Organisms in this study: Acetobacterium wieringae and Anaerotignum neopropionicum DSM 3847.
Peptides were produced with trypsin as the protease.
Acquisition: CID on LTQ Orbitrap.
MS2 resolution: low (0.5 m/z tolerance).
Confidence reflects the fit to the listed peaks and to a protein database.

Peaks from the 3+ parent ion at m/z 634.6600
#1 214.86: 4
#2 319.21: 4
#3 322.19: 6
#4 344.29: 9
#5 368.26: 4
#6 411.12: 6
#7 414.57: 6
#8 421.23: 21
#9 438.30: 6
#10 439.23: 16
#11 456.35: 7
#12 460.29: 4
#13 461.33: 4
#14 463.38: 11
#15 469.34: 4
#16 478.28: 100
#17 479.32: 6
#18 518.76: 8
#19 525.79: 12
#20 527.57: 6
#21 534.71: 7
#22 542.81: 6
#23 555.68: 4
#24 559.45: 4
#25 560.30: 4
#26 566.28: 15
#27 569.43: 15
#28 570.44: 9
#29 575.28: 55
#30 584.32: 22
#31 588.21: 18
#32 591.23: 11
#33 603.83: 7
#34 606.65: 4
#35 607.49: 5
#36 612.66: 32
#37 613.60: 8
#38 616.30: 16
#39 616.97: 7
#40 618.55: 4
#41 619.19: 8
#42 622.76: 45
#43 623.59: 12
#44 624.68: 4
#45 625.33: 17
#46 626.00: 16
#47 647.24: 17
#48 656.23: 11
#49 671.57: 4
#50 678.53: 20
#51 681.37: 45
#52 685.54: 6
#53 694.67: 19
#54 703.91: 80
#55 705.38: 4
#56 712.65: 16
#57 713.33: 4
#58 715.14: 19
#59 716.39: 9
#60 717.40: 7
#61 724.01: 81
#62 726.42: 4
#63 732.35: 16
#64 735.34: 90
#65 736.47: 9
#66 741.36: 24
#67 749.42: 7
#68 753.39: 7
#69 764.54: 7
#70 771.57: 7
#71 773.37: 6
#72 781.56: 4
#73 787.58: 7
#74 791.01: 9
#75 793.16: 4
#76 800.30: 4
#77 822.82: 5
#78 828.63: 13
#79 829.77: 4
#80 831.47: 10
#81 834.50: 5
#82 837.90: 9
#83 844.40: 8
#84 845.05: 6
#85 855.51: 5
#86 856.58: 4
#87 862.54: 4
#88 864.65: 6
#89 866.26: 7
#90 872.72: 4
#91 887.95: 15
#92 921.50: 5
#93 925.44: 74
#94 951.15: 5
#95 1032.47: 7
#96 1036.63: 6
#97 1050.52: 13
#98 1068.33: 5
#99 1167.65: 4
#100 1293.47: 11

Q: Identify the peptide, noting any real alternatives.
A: QVEVPAEIDSVGSLGVM(+15.99)R
Assignment confidence: 99%
Other candidates: none close

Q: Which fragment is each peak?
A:
* 478.28 = y4
* 735.34 = y7
* 724.01 = y14^2
* 703.91 = b14-18^2
* 575.28 = y11^2
* 612.66 = b12^2
* 741.36 = b15^2
* 584.32 = b11^2
* 421.23 = y3
* 678.53 = y6
* 647.24 = b13-18^2
* 732.35 = b15-18^2
* 439.23 = b4-17
* 566.28 = y11-18^2
* 887.95 = y17^2
* 1050.52 = b10-18
* 525.79 = b10-18^2
* 591.23 = y5
* 656.23 = b13^2
* 837.90 = y16^2
* 791.01 = b16^2
* 736.47 = y7 M+1
* 518.76 = y10^2
* 753.39 = b7
* 456.35 = b4
* 1036.63 = y10
* 438.30 = b4-18
* 479.32 = y4 M+1
* 322.19 = y2
* 773.37 = y15^2
* 921.50 = y9
* 834.50 = y8
* 460.29 = y4-18
* 1167.65 = b11

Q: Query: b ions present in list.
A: b4, b7, b11, b12, b13, b15 and b16.